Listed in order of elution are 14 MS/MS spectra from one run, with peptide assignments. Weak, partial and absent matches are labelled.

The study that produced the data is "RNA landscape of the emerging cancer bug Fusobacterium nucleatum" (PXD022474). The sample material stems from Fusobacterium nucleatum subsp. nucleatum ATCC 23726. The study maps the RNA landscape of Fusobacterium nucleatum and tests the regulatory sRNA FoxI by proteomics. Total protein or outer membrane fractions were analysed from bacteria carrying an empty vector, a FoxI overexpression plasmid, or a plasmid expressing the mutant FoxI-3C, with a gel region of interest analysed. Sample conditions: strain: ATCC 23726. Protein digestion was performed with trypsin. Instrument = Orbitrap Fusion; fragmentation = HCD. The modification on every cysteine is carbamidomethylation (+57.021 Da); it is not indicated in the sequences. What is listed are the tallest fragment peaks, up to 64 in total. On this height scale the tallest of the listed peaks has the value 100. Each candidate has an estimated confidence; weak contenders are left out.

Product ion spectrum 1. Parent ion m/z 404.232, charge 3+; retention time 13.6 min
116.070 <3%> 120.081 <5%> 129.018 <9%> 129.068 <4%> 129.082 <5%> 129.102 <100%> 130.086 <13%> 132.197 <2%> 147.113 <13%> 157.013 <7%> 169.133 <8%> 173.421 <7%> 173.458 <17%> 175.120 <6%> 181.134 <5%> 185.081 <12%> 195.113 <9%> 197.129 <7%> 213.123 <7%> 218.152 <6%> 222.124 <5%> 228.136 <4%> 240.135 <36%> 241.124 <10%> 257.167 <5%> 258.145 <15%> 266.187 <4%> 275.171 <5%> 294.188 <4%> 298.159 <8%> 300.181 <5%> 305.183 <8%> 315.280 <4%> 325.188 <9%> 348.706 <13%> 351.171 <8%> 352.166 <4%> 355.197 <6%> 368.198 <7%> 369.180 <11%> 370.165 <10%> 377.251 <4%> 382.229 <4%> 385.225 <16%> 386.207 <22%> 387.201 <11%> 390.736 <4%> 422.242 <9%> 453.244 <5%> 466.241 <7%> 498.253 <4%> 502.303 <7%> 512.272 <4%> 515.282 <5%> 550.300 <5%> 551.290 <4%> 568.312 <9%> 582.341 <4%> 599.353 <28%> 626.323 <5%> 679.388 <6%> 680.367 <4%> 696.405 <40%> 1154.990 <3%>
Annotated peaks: y1 +K (147.113) | y2 +Q (275.171) | y4 +VQ (502.303) | y5 +P (599.353) | y5^2 (300.181) | y6 +P (696.405) | y6^2 (348.706) | b2 +KE (258.145) | b4 +EK (515.282) | b6^2 +PP (355.197) | y1-H2O (129.102) | y1-NH3 (130.086) | y3-NH3 (386.207) | b2-H2O (240.135) | b3-H2O (369.180) | b3-NH3 (370.165) | b4-NH3 (498.253) | b5-NH3^2 (298.159) | internal PVQ (325.188) | internal PPVQ (422.242) | internal PVQQ (453.244) | internal PPVQQ (550.300)
Top candidate: KEEKPPVQQK - 99%
Mods: none | Backbone bonds with an ion: 6 of 9 | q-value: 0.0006 | Order not fixed by the main ion series: K1-E2, E3-K4, V7-Q8

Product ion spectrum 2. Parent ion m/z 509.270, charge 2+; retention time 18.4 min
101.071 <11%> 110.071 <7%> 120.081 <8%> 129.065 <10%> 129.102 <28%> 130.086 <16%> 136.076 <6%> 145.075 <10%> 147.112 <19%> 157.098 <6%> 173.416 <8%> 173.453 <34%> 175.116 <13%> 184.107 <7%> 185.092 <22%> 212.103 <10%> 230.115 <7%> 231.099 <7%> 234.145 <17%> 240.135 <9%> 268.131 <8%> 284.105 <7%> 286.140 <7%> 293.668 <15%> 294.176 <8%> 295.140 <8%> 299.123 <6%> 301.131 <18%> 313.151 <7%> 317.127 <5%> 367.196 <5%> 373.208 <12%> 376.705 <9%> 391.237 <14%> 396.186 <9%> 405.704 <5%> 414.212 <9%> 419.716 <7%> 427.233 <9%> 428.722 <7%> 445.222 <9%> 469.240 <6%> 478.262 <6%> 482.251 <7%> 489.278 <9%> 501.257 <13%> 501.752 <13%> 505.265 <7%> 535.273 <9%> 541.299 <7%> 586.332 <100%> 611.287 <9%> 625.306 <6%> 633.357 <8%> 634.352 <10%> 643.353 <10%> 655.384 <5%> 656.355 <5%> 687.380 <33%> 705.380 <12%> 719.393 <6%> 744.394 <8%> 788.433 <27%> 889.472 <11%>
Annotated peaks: y1 +R (175.116) | y4 +NSI (489.278) | y5 +P (586.332) | y5^2 (293.668) | y6 +T (687.380) | y7 +T (788.433) | y8 +T (889.472) | b2 +GA (129.065) | b3 +T (230.115) | b3-H2O (212.103) | b4-H2O (313.151) | b7-H2O (625.306) | a2 (101.071)
Top candidate: GATTTPNSIR - 99%
Mods: none | Backbone bonds with an ion: 6 of 9 | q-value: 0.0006 | Order not fixed by the main ion series: G1-A2, N7-I9

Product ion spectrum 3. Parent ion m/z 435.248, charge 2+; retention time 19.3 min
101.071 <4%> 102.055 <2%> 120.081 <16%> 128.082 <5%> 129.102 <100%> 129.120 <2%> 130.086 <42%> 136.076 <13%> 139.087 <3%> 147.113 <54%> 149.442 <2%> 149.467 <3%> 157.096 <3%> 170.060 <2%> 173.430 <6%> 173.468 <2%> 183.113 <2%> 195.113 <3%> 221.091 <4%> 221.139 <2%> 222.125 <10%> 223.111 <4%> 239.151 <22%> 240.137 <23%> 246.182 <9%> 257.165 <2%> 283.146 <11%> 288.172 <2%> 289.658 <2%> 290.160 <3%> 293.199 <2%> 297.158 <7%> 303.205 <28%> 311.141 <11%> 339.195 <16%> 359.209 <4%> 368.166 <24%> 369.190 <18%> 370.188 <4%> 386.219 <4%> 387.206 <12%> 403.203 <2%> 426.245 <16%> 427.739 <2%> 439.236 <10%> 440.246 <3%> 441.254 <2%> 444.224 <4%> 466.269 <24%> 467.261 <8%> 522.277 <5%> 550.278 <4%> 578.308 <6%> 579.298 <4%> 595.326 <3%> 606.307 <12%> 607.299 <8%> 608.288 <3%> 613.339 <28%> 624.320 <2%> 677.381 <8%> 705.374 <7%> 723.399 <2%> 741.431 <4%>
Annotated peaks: y1 +K (147.113) | y2 +V (246.182) | y3 +G (303.205) | y4 +Y (466.269) | y5 +F (613.339) | y6 +K (741.431) | b2 +QK (257.165) | b5 +FYG (624.320) | b6 +V (723.399) | y1-H2O (129.102) | y1-NH3 (130.086) | b2-H2O (239.151) | b2-NH3 (240.137) | b3-H2O (386.219) | b3-NH3 (387.206) | b4-NH3 (550.278) | b5-H2O (606.307) | b5-NH3 (607.299) | b6-H2O (705.374) | a1 (101.071) | p-H2O^2 (426.245) | internal GV (157.096) | internal YG (221.091) | internal FY-CO (283.146) | internal FY (311.141) | internal FYG (368.166) | internal KFY (439.236) | immonium F (120.081) | immonium Y (136.076)
Top candidate: QKFYGVK - 99%
Mods: none | Backbone bonds with an ion: 6 of 6 | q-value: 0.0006 | Order not fixed by the main ion series: none

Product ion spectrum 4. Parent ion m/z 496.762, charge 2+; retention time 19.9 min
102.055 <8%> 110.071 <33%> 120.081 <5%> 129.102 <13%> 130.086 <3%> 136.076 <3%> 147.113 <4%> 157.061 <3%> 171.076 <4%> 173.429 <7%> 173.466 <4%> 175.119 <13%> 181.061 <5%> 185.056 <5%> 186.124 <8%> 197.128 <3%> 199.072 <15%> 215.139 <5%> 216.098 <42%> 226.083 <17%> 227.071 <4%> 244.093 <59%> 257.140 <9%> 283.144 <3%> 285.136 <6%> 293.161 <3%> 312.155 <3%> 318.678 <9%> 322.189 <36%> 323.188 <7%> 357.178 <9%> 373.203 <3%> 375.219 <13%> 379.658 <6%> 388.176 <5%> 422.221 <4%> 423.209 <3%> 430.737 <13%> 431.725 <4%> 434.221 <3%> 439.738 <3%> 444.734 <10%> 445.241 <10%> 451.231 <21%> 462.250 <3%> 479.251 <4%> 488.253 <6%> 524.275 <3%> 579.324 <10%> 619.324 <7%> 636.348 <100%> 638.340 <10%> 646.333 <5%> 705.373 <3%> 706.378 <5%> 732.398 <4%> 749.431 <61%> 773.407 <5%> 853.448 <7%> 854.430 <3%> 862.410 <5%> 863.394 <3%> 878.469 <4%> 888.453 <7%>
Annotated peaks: y1 +R (175.119) | y2 +F (322.189) | y3 +E (451.231) | y4 +K (579.324) | y5 +G (636.348) | y5^2 (318.678) | y6 +I (749.431) | y6^2 (375.219) | y7 +E (878.469) | y7^2 (439.738) | b2 +NE (244.093) | b3 +I (357.178) | y5-NH3 (619.324) | y6-NH3 (732.398) | y7-H2O^2 (430.737) | b2-H2O (226.083) | a2 (216.098) | p-NH3^2 (488.253) | internal GK (186.124) | immonium E (102.055) | immonium F (120.081)
Top candidate: NEIGKEFR - 50%; alternatively NELGKEFR - 50%
I/L variants: identical fragment masses.

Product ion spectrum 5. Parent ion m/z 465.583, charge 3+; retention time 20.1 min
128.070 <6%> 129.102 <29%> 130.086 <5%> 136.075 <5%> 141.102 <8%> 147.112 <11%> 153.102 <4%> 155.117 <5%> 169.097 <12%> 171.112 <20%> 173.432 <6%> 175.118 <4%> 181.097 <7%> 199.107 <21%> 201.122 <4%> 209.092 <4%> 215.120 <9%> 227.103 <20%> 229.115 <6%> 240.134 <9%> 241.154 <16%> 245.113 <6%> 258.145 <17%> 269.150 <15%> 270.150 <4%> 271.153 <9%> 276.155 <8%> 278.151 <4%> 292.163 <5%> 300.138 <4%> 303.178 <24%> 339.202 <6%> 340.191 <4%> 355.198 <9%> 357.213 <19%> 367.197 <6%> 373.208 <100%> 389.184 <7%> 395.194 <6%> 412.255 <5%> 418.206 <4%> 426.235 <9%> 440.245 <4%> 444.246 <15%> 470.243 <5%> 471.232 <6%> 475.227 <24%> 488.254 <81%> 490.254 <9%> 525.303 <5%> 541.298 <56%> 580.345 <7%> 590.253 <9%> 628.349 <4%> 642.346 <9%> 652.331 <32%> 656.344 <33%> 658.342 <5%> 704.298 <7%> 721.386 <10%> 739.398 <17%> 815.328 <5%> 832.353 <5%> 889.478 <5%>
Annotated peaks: y1 +K (147.112) | y2 +E (276.155) | y3 +P (373.208) | y4 +A (444.246) | y5 +P (541.298) | y5^2 (271.153) | y6 +T (642.346) | y7 +P (739.398) | b2 +KE (258.145) | b3 +V (357.213) | b4 +M (488.254) | b6 +PA (656.344) | y1-H2O (129.102) | y1-NH3 (130.086) | y3-H2O (355.198) | y4-H2O (426.235) | y7-H2O (721.386) | y9-H2O (889.478) | b2-H2O (240.134) | b3-H2O (339.202) | b4-H2O (470.243) | b4-NH3 (471.232) | a6 (628.349) | internal PA-CO (141.102) | internal PA (169.097) | internal PT-CO (171.112) | internal PT-H2O (181.097) | internal PT (199.107) | internal PE-H2O (209.092) | internal PE (227.103) | internal MPA (300.138) | internal PAPT (367.197) | internal PAPE (395.194)
Top candidate: KEVMPAPTPAPEK - 99%
Mods: none | Backbone bonds with an ion: 10 of 12 | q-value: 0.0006 | Order not fixed by the main ion series: K1-E2, P5-A6

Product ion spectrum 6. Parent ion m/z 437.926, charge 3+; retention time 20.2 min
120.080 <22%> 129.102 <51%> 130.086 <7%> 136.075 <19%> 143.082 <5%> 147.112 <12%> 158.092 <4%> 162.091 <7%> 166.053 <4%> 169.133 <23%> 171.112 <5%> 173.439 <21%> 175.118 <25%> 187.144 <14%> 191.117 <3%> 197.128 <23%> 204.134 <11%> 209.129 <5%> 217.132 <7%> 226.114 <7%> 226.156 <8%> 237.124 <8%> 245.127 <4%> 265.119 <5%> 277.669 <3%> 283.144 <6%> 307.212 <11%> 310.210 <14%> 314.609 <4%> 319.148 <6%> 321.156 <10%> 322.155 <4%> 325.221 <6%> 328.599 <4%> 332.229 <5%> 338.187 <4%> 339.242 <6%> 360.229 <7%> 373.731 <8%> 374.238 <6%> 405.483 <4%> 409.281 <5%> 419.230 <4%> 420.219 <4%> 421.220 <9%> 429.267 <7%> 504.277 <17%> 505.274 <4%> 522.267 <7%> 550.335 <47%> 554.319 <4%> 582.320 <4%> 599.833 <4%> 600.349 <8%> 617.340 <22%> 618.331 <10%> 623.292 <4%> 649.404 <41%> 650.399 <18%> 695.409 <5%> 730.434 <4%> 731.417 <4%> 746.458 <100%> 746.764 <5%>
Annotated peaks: y1 +K (147.112) | y2 +G (204.134) | y3 +K (332.229) | y5 +GD (504.277) | y7 +LL (730.434) | y11^2 (599.833) | b3 +IPK (339.242) | b5 +EN (582.320) | b6 +L (695.409) | y1-H2O (129.102) | y1-NH3 (130.086)
Top candidate: IPKENLLGDKGK - 90%
Mods: none | Backbone bonds with an ion: 8 of 11 | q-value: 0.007 | Order not fixed by the main ion series: P2-K3, E4-N5, G8-D9

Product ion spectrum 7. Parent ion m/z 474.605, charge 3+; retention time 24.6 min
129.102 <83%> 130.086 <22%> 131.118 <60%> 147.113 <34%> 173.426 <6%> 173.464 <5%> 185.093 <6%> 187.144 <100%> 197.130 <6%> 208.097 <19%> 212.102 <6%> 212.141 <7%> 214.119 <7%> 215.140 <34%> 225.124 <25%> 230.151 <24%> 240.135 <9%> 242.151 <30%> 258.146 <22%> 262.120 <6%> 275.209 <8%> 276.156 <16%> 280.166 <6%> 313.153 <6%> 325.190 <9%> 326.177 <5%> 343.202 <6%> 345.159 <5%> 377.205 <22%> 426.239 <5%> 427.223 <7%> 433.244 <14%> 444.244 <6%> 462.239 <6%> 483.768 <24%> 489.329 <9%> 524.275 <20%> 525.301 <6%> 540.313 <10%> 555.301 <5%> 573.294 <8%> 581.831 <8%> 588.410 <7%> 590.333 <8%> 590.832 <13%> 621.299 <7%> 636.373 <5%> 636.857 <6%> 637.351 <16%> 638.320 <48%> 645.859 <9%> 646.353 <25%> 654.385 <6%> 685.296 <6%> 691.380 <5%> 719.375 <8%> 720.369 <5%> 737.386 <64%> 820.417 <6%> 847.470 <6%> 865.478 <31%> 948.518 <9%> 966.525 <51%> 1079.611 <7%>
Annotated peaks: y1 +K (147.113) | y2 +E (276.156) | y3 +T (377.205) | y4 +F (524.275) | y5 +N (638.320) | y6 +V (737.386) | y7 +K (865.478) | y7^2 (433.244) | y8 +T (966.525) | y8^2 (483.768) | y9 +L (1079.611) | y9^2 (540.313) | y10^2 +T (590.832) | b2 +LQ (242.151) | b3 +T (343.202) | y1-H2O (129.102) | y1-NH3 (130.086) | y2-H2O (258.146) | y5-NH3 (621.299) | y6-H2O (719.375) | y6-NH3 (720.369) | y7-H2O (847.470) | y8-H2O (948.518) | y10-H2O^2 (581.831) | y11-H2O^2 (645.859) | y11-NH3^2 (646.353) | b2-NH3 (225.124) | b3-H2O (325.190) | b3-NH3 (326.177) | internal TL-CO (187.144) | internal TL-H2O (197.130) | internal TK-H2O (212.141) | internal VN (214.119) | internal TL (215.140) | internal TK (230.151) | internal NF (262.120) | internal QTLT (444.244) | internal VNFT (462.239)
Top candidate: LQTLTKVNFTEK - 99%
Mods: none | Backbone bonds with an ion: 10 of 11 | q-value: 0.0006 | Order not fixed by the main ion series: L1-Q2

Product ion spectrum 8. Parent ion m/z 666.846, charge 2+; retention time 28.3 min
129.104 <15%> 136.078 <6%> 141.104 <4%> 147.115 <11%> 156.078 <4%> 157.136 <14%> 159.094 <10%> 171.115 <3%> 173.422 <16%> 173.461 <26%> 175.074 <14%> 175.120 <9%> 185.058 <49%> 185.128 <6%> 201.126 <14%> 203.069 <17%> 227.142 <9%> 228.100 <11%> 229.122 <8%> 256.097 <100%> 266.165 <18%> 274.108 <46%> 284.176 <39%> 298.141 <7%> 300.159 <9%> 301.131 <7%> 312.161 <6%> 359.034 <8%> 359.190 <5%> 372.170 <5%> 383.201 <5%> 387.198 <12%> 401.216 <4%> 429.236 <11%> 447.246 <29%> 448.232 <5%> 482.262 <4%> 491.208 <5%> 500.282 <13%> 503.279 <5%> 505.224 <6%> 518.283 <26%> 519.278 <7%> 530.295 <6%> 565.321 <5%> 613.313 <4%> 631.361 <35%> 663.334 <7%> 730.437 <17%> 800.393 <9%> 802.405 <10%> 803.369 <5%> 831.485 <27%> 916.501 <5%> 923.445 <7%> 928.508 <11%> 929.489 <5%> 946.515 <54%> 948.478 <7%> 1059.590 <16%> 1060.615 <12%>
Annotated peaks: y1 +K (147.115) | y2 +H (284.176) | y3 +Y (447.246) | y4 +A (518.283) | y5 +L (631.361) | y6 +V (730.437) | y7 +T (831.485) | y8 +D (946.515) | y9 +I (1059.590) | y9^2 (530.295) | b2 +DS (203.069) | b3 +A (274.108) | b4 +I (387.198) | y1-H2O (129.104) | y2-H2O (266.165) | y8-H2O (928.508) | y8-NH3 (929.489) | b2-H2O (185.058) | b3-H2O (256.097) | a2 (175.074) | internal TV (201.126) | internal ID (229.122) | internal AID (300.159) | internal YH (301.131) | internal AYH (372.170) | immonium Y (136.078)
Top candidate: DSAIDTVLAYHK - 99%
Mods: none | Backbone bonds with an ion: 10 of 11 | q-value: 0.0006 | Order not fixed by the main ion series: D1-S2

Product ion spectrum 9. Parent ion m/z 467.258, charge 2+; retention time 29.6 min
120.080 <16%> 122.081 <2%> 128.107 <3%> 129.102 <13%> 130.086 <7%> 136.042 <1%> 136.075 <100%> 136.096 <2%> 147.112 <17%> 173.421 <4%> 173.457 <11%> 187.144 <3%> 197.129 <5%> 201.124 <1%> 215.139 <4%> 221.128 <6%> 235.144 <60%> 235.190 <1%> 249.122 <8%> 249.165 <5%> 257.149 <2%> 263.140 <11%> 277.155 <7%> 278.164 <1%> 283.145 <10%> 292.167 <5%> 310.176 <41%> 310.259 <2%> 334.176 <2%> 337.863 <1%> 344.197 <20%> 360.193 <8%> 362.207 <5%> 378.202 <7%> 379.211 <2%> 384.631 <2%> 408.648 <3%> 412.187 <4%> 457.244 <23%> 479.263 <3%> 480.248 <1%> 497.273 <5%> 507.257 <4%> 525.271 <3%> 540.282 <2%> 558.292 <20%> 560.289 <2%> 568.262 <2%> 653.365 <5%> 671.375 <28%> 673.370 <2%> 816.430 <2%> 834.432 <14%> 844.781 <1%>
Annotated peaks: y1 +K (147.112) | y2 +Y (310.176) | y3 +F (457.244) | y4 +T (558.292) | y5 +L (671.375) | y6 +Y (834.432) | b2 +VY (263.140) | y1-H2O (129.102) | y1-NH3 (130.086) | y2-H2O (292.167) | y4-H2O (540.282) | y5-H2O (653.365) | y6-H2O (816.430) | a2 (235.144) | internal LT-CO (187.144) | internal LT-H2O (197.129) | internal LT (215.139) | internal TF-CO (221.128) | internal TF (249.122) | internal YL (277.155) | internal LTF-H2O (344.197) | internal YLT-H2O (360.193) | internal LTF (362.207) | internal YLT (378.202) | internal TFY (412.187) | internal YLTF (525.271) | immonium F (120.080) | immonium Y (136.075)
Top candidate: VYLTFYK - 99%
Mods: none | Backbone bonds with an ion: 6 of 6 | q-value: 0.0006 | Order not fixed by the main ion series: none

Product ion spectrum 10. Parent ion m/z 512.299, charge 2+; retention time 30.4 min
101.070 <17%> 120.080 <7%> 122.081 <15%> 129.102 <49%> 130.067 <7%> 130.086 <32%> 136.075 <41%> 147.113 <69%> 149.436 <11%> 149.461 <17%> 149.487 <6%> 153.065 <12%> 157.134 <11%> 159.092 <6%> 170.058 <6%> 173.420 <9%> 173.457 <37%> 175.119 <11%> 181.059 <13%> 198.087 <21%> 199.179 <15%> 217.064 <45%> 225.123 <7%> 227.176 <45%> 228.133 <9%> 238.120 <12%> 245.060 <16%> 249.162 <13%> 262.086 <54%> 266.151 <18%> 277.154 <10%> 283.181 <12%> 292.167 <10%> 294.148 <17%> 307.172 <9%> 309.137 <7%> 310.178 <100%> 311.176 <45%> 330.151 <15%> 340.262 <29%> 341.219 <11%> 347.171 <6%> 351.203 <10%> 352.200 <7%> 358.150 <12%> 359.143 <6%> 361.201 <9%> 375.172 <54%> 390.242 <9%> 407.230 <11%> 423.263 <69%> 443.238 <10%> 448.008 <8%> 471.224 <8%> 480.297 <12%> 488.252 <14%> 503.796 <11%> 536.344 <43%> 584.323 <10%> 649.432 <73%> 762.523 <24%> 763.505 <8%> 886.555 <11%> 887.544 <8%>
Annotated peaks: y1 +K (147.113) | y2 +Y (310.178) | y3 +L (423.263) | y4 +I (536.344) | y5 +L (649.432) | y6 +I (762.523) | b2 +M(ox)N (262.086) | b3 +I (375.172) | b4 +L (488.252) | y1-H2O (129.102) | y1-NH3 (130.086) | y2-H2O (292.167) | b2-CH4SO (198.087) | b2-NH3 (245.060) | b3-CH4SO (311.176) | b3-NH3 (358.150) | b4-NH3 (471.224) | internal IL (227.176) | internal NI (228.133) | internal LY-CO (249.162) | internal LY (277.154) | internal ILI (340.262) | internal NIL (341.219) | internal ILY (390.242) | immonium Y (136.075)
Top candidate: M(ox)NILILYK - 99%
Mods: oxidation on M1 | Backbone bonds with an ion: 6 of 7 | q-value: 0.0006 | Order not fixed by the main ion series: M1-N2

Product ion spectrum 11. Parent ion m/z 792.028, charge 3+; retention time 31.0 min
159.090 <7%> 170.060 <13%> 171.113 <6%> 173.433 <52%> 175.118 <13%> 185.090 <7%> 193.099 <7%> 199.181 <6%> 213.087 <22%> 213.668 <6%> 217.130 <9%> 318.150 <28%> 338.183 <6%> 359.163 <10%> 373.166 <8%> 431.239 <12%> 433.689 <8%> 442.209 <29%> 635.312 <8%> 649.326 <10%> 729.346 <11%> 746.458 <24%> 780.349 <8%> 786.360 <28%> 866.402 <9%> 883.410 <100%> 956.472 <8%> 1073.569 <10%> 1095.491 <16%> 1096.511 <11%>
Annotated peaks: y1 +R (175.118) | y2 +Y (338.183) | y5 +NNY (729.346) | y6 +G (786.360) | y7 +P (883.410) | y7^2 (442.209) | y9 +PD (1095.491) | b2 +IG (171.113) | b3 +M(ox) (318.150) | b4 +I (431.239) | y7-NH3^2 (433.689) | internal DP (213.087)
Top candidate: IGM(ox)ILTQEFDDPDPGNNYYR - 90%
Mods: oxidation on M3 | Backbone bonds with an ion: 9 of 19 | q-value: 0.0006 | Order not fixed by the main ion series: I1-G2, L5-D11, P12-D13, N16-Y18

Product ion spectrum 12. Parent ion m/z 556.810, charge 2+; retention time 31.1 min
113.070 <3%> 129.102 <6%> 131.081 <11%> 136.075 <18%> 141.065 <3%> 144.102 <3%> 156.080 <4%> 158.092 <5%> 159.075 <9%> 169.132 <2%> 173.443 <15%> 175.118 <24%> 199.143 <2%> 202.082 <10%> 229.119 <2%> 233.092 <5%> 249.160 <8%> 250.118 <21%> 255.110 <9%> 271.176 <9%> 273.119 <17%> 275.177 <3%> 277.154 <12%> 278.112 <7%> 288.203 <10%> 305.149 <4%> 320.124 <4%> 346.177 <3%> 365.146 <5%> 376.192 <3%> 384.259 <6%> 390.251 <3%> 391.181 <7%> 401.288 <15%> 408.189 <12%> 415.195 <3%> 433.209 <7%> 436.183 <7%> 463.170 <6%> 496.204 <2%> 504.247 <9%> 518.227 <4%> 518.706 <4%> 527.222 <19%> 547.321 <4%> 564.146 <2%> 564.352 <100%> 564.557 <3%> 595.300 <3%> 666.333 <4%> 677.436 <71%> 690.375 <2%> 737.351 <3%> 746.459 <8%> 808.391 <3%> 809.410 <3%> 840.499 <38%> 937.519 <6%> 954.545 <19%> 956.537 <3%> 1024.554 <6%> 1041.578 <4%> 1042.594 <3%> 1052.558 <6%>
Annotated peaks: y1 +R (175.118) | y2 +L (288.203) | y3 +L (401.288) | y4 +Y (564.352) | y5 +I (677.436) | y6 +Y (840.499) | y7 +N (954.545) | y8 +S (1041.578) | b2 +AS (159.075) | b3 +N (273.119) | b4 +Y (436.183) | y1-NH3 (158.092) | y2-NH3 (271.176) | y3-NH3 (384.259) | y4-NH3 (547.321) | y7-NH3 (937.519) | y8-NH3 (1024.554) | b2-H2O (141.065) | b3-H2O (255.110) | b7-NH3 (808.391) | a2 (131.081) | a4 (408.189) | internal SN (202.082) | internal YI-CO (249.160) | internal NY-CO (250.118) | internal YI (277.154) | internal NY (278.112) | internal SNY (365.146) | immonium Y (136.075)
Top candidate: ASNYIYLLR - 99%
Mods: none | Backbone bonds with an ion: 8 of 8 | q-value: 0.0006 | Order not fixed by the main ion series: none

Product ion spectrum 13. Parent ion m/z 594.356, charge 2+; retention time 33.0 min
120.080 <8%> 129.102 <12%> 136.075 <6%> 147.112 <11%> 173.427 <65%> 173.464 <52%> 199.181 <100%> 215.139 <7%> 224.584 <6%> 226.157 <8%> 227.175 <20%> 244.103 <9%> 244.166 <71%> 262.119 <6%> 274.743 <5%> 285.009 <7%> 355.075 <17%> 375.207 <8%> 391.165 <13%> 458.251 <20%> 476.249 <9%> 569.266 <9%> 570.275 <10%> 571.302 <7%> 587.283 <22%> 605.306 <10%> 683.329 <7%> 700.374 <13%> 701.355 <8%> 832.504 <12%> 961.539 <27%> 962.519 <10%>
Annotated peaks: y1 +K (147.112) | y2 +P (244.166) | y7 (832.504) | y8 +E (961.539) | b2 +II (227.175) | y1-H2O (129.102) | y2-H2O (226.157) | a2 (199.181) | internal LT (215.139) | internal NF (262.119) | internal NFL (375.207) | internal ENF (391.165) | internal NFLT (476.249) | immonium F (120.080)
Top candidate: IIENFLTIPK - 90%
Mods: none | Backbone bonds with an ion: 4 of 9 | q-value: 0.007 | Order not fixed by the main ion series: N4-I8

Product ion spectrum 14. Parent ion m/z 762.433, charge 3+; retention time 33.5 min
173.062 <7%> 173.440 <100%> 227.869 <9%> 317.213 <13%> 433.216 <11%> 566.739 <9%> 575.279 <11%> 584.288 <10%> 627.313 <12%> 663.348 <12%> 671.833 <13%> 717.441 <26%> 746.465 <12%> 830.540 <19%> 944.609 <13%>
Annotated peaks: y3 +LGK (317.213) | y7 (717.441) | y8 +I (830.540) | b13^2 (671.833) | b11-NH3^2 (584.288) | b12-H2O^2 (627.313)
Top candidate: NKRPNADTLSSSAIISSILLGK - 60%